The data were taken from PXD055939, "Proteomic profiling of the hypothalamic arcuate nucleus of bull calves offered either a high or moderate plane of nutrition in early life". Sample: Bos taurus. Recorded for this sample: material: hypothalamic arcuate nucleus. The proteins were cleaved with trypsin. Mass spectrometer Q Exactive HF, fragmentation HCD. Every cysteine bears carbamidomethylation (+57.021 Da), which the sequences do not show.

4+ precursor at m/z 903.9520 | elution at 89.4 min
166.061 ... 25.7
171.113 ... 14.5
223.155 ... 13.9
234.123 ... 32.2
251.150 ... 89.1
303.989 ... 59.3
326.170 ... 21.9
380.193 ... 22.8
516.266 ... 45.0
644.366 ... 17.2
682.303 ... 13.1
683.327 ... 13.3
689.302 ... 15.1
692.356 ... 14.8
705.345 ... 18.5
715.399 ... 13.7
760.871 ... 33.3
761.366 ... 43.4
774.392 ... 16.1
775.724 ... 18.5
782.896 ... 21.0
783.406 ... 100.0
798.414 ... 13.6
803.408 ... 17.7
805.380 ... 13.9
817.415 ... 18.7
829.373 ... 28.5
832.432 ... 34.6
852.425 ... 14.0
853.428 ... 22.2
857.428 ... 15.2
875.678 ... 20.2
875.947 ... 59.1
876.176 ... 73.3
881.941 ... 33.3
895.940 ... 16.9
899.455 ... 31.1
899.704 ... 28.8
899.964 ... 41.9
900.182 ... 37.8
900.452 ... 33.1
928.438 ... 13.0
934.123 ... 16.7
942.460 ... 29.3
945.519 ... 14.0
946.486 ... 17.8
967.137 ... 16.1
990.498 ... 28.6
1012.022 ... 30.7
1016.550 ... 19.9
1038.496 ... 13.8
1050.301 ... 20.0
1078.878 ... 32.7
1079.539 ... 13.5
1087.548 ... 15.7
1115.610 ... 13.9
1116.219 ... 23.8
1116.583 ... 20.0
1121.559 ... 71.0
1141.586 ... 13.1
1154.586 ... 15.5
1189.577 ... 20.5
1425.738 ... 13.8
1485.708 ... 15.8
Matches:
- IHEEEVRELQEQLAQQQVHVEMDVAKPDLTA | probable, 90%
Molecular formula: C154H250N44O54S
Calculated monoisotopic mass: 3611.7890 Da
Explained intensity: 33%
Cleavages seen: 10 of 30
Source protein: Glial fibrillary acidic protein (GFAP, Q28115)
Position in protein: 199-229
Termini: one end was not made by the enzyme
Assigned peaks: b2 at 251.150 | y29+++ at 1121.559 | y5 at 516.266 | b12++ isotope at 761.366 | y16-H2O++ at 881.941 | b12++ at 760.871 | prec-H2O++++ at 899.455 | prec-NH3++++ at 899.704 | y18++ at 990.498 | b3 at 380.193 | int. PDL at 326.170 | y11 at 1189.577 | y30++++ at 875.678 | b13++ at 817.415 | b19+++ at 775.724 | y6 at 644.366 | a2 at 223.155 | y7 at 715.399